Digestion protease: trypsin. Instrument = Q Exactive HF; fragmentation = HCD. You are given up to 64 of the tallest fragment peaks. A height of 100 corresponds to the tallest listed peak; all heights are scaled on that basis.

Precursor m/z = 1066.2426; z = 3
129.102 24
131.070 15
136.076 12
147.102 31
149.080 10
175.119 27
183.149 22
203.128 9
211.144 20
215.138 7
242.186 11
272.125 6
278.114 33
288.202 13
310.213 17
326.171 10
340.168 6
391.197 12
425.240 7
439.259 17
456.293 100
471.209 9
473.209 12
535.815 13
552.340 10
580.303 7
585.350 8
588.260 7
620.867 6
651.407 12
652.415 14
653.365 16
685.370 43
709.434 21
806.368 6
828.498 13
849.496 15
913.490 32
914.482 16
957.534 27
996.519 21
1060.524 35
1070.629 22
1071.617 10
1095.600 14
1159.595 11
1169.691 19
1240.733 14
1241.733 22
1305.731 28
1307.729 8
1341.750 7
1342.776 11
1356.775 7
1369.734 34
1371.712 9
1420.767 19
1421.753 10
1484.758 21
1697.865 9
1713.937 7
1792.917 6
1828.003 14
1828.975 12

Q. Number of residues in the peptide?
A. Peptide length = 31 residues.

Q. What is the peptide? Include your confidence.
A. YNLKPLVEIVATGTGGVDPLVM(+15.99)GM(+15.99)GPVPAIR [secure]

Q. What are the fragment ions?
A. 456.293 y4+ | 685.370 y13++ | 1060.524 y10+ | 1369.734 y13+ | 278.114 b2+ | 913.490 y9+ | 1305.731 y13-CH4SO+ | 957.534 b8+ | 175.119 y1+ | 1070.629 b9+ | 183.149 internal-PL-CO | 709.434 y7+ | 1484.758 y14+ | 211.144 internal-PL | 1169.691 b10+ | 1420.767 y14-CH4SO+ | 310.213 internal-PLV | 849.496 y9-CH4SO+ | 1240.733 b11+ | 1095.600 y11-CH4SO+ | 652.415 y6+ | 535.815 b9++ | 288.202 y2+ | 828.498 b7+ | 651.407 internal-PLVEIV | 391.197 b3+ | 136.076 Imm-Y | 242.186 internal-LK | 1159.595 y11+ | 326.171 internal-DPL | 552.340 internal-PLVEI | 1697.865 y17+ | 585.350 b10++ | 580.303 y11++ | 425.240 internal-VDPL | 620.867 b11++ | 272.125 internal-GVD